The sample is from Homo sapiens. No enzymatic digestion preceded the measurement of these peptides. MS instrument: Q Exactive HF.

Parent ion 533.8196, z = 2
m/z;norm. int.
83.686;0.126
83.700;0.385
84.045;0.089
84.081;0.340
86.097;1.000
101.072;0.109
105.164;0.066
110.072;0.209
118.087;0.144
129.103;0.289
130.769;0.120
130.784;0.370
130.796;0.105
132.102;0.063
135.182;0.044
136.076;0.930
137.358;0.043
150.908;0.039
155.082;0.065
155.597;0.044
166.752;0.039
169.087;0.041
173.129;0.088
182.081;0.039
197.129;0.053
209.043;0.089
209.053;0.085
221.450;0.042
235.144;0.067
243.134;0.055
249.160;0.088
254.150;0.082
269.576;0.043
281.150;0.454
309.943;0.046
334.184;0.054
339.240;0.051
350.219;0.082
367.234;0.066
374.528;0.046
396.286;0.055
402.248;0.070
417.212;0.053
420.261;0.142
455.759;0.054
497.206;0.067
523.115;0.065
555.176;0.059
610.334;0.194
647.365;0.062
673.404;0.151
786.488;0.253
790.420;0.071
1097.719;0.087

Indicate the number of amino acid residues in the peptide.
9 residues long.

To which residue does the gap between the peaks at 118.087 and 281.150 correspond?
The peaks are 163.063 apart, matching tyrosine (Y) with residue mass 163.063.

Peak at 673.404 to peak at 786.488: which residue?
Gap: 113.084 | Match: leucine or isoleucine (L/I) | Residue mass: 113.084

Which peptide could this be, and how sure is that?
KKYPGVIYV [98%]

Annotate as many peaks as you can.
86.097	immonium L/I
136.076	immonium Y
281.150	y2
84.081	immonium K-NH3
786.488	b7
673.404	b6
118.087	y1
420.261	b3
254.150	internal PGV
402.248	b3-H2O
367.234	internal PGVI
155.082	internal PG
417.212	internal YPGV

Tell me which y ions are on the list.
y1 and y2.

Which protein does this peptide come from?
Ceroid-lipofuscinosis neuronal protein 6 (CLN6, Q9NWW5), residues 288 to 296.

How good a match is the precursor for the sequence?
Taking 533.8184 as the calculated m/z, the error equals +2.2 ppm.

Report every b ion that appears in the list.
b3, b6 and b7.